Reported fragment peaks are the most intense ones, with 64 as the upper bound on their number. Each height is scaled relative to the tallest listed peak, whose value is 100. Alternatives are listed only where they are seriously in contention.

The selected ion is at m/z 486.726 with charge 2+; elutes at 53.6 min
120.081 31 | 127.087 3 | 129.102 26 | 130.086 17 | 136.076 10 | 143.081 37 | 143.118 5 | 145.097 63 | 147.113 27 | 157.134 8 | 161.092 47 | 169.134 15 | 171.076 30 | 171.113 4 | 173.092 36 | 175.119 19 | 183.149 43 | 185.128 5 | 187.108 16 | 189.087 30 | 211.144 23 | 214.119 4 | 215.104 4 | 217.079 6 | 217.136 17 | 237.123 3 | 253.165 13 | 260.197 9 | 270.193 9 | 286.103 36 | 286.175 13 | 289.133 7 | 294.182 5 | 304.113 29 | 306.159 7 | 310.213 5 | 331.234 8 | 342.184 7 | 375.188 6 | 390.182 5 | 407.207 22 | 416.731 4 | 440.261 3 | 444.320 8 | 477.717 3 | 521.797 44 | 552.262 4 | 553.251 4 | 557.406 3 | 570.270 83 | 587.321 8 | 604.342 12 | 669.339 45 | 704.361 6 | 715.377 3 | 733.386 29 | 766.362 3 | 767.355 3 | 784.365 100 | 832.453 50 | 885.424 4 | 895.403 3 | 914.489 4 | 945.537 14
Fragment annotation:
ion	m/z
y1 +R	175.119
y2 +M	306.159
y3 +T	407.207
y4 +Y	570.270
y5 +V	669.339
y6 +D	784.365
b2 +ST	189.087
b3 +D	304.113
y2-NH3	289.133
y3-NH3	390.182
y4-H2O	552.262
y6-H2O	766.362
b2-H2O	171.076
b3-H2O	286.103
a2	161.092
parent-H2O++	477.717
int DV-CO	187.108
int DV	215.104
imm Y	136.076
Interpretation: STDVYTMR, probability 99%
PTMs: none; Formula: C40H65N11O15S; Theoretical neutral mass: 971.4382 Da; Backbone bonds with an ion: 6 of 7; Observed mass: 971.437 Da; Cleavage: one end was not made by the enzyme; Order not shown by the fragments: S1-T2

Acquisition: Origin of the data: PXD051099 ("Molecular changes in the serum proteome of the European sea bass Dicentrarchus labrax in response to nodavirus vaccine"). Species sampled: Dicentrarchus labrax. Recorded for this sample: material: blood serum. Peptides were produced with trypsin as the protease. Data were collected on Orbitrap Exploris 480.